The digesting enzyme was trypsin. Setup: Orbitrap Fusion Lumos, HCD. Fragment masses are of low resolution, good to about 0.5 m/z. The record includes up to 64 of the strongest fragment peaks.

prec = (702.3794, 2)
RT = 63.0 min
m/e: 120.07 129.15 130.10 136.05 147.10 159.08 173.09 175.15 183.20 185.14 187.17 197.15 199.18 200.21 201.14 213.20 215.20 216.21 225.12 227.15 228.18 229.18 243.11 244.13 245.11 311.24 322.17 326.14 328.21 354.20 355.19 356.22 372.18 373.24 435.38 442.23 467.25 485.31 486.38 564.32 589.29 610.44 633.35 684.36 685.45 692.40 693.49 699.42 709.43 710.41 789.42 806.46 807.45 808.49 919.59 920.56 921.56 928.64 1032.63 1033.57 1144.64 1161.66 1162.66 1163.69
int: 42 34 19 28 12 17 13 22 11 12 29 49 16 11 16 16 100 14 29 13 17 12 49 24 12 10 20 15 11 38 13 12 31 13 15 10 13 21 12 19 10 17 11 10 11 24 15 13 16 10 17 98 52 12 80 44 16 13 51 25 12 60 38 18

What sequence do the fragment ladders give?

The precursor ion (m/z 702.3794, charge 2+) has a neutral mass of 1402.744 Da.

Reading the y ions from the C-terminus, with water plus a proton (19.018) as the start:
y1 175.15: +156.13 = R
y2 322.17: +147.02 = F
y3 435.38: +113.21 = L/I
y4 564.32: +128.94 = E
y5 692.40: +128.08 = K/Q
y6 806.46: +114.06 = N
y7 919.59: +113.13 = L/I
y8 1032.63: +113.04 = L/I
y9 1161.66: +129.03 = E
From the final y ion to the full peptide (MH+): 242.09 = a gap that could be E + L/I, or K/Q + N

b-ion ladder, read starting at the N-terminus, from a single proton (1.007):
b2 243.11: +242.10 = a gap that could be E + L/I, or K/Q + N
b3 372.18: +129.07 = E
b4 485.31: +113.13 = L/I

These steps get as far as <242.10>ELLN(K/Q)ELFR, leaving the gaps open. I and L are not distinguished.

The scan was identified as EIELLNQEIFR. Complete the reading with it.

EI weighs 242.127, for the gap of 242.10.
The peptide's calculated mass is 1402.746 Da.

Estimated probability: 99%
Peak assignments: 175.15 y1, 322.17 y2, 435.38 y3, 564.32 y4, 692.40 y5, 806.46 y6, 919.59 y7, 1032.63 y8, 1161.66 y9, 243.11 b2, 372.18 b3, 485.31 b4, 789.42 y6-NH3, 1144.64 y9-NH3, 225.12 b2-H2O, 354.20 b3-H2O, 467.25 b4-H2O, 215.20 a2, 120.07 F immonium, 355.19 b3-H2O 13C, 807.45 y6 13C, 920.56 y7 13C, 1033.57 y8 13C, 1162.66 y9 13C